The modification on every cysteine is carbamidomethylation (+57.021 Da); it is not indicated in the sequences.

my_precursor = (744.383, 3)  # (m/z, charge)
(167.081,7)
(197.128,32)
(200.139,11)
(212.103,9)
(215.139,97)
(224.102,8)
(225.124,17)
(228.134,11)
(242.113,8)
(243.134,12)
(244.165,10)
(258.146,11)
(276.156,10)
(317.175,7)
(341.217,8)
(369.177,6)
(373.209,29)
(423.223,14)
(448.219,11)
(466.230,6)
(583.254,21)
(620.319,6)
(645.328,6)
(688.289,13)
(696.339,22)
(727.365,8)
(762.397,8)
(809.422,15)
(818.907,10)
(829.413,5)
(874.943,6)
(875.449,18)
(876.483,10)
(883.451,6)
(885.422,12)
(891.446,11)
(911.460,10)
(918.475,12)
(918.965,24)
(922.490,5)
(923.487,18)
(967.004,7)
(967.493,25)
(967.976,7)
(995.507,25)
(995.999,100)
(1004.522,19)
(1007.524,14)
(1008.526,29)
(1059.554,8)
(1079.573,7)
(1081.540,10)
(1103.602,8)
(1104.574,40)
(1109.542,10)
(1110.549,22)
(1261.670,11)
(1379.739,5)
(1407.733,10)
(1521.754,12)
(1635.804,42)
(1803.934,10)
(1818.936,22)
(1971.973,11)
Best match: EIGPSLNMREPPTILCFEK
Est. probability: 90%
PTMs: only the fixed ones
Intensity explained: 31%
Backbone bonds with an ion: 8 of 18
Protein match: Stress-response A/B barrel domain-containing protein (SMACR_02890, A0A8S8ZNL7)
Residues the ladder does not order: E1-I2, G3-E10, P12-T13, E18-K19
Explained peaks:
215.139,a2+
224.102,int GPS-H2O
225.124,b2-H2O+
242.113,int GPS
243.134,b2+
258.146,y2-H2O+
276.156,y2+
423.223,y3+
466.230,b5-H2O+
583.254,y4+
696.339,y5+
809.422,y6+
1007.524,y8+
1104.574,y9+
1109.542,b10-H2O+
1971.973,y17-NH3+

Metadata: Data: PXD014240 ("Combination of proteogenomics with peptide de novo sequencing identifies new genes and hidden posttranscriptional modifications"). In terms of species, the sample is from Sordaria macrospora. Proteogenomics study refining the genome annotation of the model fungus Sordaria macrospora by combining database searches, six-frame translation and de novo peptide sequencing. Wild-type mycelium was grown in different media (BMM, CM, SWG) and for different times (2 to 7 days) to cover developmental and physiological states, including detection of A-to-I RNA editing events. Sample conditions: strain: R19027 (wild type); genotype: wild type; genome: PRJNA391581; material: mycelium; time: 7 days; medium: BMM liquid medium; method: trypsin digestion, pH 8. The protease here was trypsin.